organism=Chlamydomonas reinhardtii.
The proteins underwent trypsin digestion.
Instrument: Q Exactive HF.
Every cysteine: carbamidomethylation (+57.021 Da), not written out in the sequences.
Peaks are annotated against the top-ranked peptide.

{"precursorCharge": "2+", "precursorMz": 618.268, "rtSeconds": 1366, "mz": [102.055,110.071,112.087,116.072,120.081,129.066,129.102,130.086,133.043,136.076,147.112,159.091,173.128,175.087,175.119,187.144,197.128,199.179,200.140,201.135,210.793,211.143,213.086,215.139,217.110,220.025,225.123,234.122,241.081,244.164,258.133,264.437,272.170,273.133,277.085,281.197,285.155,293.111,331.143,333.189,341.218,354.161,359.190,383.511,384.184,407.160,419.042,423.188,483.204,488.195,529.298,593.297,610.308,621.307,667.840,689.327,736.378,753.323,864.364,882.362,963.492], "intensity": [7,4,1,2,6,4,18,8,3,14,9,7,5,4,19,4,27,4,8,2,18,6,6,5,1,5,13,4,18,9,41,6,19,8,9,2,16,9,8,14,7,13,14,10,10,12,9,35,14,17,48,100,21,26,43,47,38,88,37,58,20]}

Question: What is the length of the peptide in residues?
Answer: Number of residues: 10.

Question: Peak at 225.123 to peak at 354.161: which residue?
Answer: Gap 129.038: glutamate (E), residue mass 129.043.

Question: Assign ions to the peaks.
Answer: 102.055 immonium E, 129.102 y1-18, 130.086 y1-17, 133.043 immonium C(cam), 147.112 y1, 197.128 a2, 225.123 b2, 331.143 int(CGL), 354.161 b3, 359.190 y3-64, 423.188 y3, 483.204 b4, 529.298 y5-64, 593.297 y5, 689.327 y6-64, 753.323 y6, 864.364 y7-18, 882.362 y7

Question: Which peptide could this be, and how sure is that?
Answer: [-17.0265]-QLEECGLM[+15.9949]EK (99%)

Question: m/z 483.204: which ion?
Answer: The signal at m/z 483.204 corresponds to b4, namely the first 4 residues (QLEE), charge 1+.

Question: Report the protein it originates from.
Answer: Small ribosomal subunit protein eS19 (CHLRE_02g106600v5, A8I403), residues 110 to 119.